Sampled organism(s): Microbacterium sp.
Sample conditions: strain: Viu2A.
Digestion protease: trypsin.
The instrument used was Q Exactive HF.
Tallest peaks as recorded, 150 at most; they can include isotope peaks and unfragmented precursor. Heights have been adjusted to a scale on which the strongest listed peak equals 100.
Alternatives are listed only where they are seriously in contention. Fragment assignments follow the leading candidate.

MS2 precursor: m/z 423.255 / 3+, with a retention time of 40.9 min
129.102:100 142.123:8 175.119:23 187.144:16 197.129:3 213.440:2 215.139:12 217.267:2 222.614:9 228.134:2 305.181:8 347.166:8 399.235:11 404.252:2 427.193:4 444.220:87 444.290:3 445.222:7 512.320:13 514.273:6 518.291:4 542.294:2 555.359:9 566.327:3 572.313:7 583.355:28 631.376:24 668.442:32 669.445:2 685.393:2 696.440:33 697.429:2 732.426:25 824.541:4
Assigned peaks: {"175.119": "y1", "347.166": "y3", "444.220": "y4", "222.614": "y4++", "572.313": "y5", "685.393": "y6", "399.235": "b3", "512.320": "b4", "583.355": "b5", "696.440": "b6", "824.541": "b7", "427.193": "y4-NH3", "566.327": "b5-NH3", "555.359": "a5", "668.442": "a6", "445.222": "y4 isotope", "669.445": "a6 isotope"}
Possible identities:
* RIELALKPGDR	0.99
PTMs: none
Molecular formula: C55H98N18O16
Theoretical neutral mass: 1266.7408 Da
Backbone bonds with an ion: 7 of 10
Observed mass: 1266.743 Da